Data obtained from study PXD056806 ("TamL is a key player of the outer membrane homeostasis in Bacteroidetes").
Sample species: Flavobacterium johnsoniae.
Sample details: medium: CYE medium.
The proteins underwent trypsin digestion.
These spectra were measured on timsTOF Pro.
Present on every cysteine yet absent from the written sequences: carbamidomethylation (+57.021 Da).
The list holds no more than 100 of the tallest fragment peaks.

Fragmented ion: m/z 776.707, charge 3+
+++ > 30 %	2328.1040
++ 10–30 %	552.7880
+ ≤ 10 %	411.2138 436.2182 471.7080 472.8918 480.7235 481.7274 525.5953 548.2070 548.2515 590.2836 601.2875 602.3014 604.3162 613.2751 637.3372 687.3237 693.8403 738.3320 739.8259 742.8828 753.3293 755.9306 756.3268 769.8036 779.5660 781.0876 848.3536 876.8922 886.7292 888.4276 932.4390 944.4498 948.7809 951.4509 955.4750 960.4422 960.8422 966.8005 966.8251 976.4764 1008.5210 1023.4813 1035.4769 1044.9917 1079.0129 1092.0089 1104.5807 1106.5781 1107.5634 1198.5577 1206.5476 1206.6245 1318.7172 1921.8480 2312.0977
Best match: QRWESCIYTPEAERDFLK
How sure: tentative
Fragment matches:
y9 1104.5807
y9++ 552.7880
b5 687.3237
b7 960.4422
b7++ 480.7235
b15 1921.8480
y17-NH3++ 1092.0089
b7-H2O++ 471.7080
b9-H2O 1206.5476
a7 932.4390
parent 2328.1040